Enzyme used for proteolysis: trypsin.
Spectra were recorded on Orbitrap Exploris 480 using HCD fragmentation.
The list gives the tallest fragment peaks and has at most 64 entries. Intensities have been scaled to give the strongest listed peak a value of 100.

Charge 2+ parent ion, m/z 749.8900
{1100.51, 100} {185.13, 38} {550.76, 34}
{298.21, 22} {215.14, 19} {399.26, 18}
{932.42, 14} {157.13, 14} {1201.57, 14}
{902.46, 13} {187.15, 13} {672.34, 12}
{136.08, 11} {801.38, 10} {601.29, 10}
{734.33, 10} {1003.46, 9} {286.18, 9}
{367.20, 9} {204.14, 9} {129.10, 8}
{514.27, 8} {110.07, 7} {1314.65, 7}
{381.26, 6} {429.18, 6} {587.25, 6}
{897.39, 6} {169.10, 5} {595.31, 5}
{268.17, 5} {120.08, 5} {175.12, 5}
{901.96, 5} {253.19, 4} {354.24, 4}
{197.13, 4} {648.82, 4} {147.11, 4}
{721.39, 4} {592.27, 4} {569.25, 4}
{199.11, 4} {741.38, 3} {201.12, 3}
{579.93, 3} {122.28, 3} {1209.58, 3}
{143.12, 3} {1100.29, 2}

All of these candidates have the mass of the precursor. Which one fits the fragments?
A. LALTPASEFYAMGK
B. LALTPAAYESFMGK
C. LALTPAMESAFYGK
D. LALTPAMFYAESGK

The answer is LALTPAMESAFYGK, option C. Matching b and y ions: 12 for A, 12 for B, 16 for C and 13 for D.

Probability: 0.99
Fragment ions:
y(10): 1100.51
b(2): 185.13
y(10)^2: 550.76
b(3): 298.21
internal LT: 215.14
b(4): 399.26
y(8): 932.42
a(2): 157.13
y(11): 1201.57
internal LT-28: 187.15
y(6): 672.34
immonium Y: 136.08
y(7): 801.38
y(11)^2: 601.29
y(9): 1003.46
internal ALT: 286.18
y(3): 367.20
y(2): 204.14
y(1)-18: 129.10
y(4): 514.27
y(12): 1314.65
b(4)-18: 381.26
internal PAME: 429.18
internal PA: 169.10
internal ALT-18: 268.17
immonium F: 120.08
internal LT-18: 197.13
y(12)-18^2: 648.82
y(1): 147.11
internal TP: 199.11
prec-17^2: 741.38